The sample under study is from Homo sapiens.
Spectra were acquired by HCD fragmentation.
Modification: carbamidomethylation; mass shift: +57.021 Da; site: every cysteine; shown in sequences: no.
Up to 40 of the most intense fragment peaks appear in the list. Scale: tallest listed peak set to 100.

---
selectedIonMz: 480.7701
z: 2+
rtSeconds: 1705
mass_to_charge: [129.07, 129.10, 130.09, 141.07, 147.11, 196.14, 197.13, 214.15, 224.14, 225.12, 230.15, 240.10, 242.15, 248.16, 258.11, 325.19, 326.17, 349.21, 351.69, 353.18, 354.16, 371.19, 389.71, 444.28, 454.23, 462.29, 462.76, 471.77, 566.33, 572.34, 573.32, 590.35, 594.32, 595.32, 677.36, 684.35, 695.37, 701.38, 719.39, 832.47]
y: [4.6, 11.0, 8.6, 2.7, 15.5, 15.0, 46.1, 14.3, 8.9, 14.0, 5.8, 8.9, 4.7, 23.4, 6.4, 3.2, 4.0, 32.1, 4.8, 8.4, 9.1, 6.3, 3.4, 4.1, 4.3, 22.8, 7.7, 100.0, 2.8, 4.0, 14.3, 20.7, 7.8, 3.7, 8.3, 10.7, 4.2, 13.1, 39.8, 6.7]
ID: QLEQLTTK
Estimated confidence: almost certain, 99%
Mods: none; Theoretical neutral mass: 959.5288 Da; Share of listed intensity explained: 78%; Bond coverage: 7 of 7; Protein match: Retinaldehyde-binding protein 1 (RLBP1, P12271); Position in protein: 21-28; Species: Homo sapiens; Precursor neutral mass: 959.526 Da; Residues whose order the peaks leave open: none
Peaks accounted for: y1-H2O (129.10); y1-NH3 (130.09); y1 (147.11); a2 (214.15); b2-H2O (224.14); b2-NH3 (225.12); y2-H2O (230.15); internal EQ-H2O (240.10); b2 (242.15); y2 (248.16); internal EQ (258.11); y3 (349.21); y6-NH3++ (351.69); b3-H2O (353.18); b3-NH3 (354.16); b3 (371.19); y4-H2O (444.28); y4 (462.29); precursor-H2O++ (471.77); y5-H2O (572.34); y5-NH3 (573.32); y5 (590.35); b5-H2O (594.32); b6-H2O (695.37); y6-H2O (701.38); y6 (719.39); y7 (832.47)